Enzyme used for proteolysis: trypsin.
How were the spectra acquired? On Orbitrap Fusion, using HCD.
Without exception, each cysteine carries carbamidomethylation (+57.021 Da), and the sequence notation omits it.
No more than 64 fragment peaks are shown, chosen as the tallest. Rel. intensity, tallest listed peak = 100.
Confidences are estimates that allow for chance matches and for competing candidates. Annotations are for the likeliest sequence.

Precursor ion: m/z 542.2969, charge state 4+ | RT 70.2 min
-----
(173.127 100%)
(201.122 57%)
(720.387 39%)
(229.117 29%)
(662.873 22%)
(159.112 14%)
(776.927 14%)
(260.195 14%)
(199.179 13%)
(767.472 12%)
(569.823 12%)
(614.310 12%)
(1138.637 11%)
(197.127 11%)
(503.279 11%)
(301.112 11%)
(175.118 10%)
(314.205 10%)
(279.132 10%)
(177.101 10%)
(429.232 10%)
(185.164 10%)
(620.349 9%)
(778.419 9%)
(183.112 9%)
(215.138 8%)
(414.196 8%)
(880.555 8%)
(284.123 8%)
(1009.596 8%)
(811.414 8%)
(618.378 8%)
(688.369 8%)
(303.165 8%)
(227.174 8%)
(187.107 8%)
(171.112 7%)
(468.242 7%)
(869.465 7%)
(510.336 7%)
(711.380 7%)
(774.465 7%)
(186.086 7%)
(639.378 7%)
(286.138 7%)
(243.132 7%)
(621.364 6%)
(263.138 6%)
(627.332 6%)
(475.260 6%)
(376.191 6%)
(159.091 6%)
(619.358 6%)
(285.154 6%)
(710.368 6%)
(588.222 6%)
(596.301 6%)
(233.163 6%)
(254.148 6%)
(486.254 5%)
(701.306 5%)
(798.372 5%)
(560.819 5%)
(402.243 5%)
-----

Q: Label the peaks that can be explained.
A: y2 +IK (260.195) | y4 +HL (510.336) | y5 +E (639.378) | y6 +K (767.472) | y7 +I (880.555) | y8 +E (1009.596) | y9 +E (1138.637) | y9++ (569.823) | y10++ +V (619.358) | y11++ +S (662.873) | y12++ +D (720.387) | y13++ +I (776.927) | y15++ +GQ (869.465) | b2 +SL (201.122) | b3 +L (314.205) | b4 +D (429.232) | b5 +G (486.254) | b6 +Q (614.310) | y5-H2O (621.364) | y9-H2O++ (560.819) | y12-H2O++ (711.380) | b2-H2O (183.112) | b5-H2O (468.242) | b6-H2O (596.301) | b7-NH3 (710.368) | a2 (173.127) | internal-SV-CO (159.112) | internal-GQ (186.086) | internal-SV (187.107) | internal-LL-CO (199.179) | internal-EI-CO (215.138) | internal-LL (227.174) | internal-LD (229.117) | internal-EI (243.132) | internal-LDG (286.138) | internal-DGQ (301.112) | internal-LDGQ (414.196)

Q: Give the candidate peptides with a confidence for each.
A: SLLDGQIDSVEEIKEHLIK
Certainty: 99%

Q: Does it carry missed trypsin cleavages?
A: Yes, 1: after K14.

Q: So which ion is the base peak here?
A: m/z 173.127 is due to a2, that is, the first 2 residues (SL), charge 1+, minus CO.

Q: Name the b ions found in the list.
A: b2, b3, b4, b5 and b6.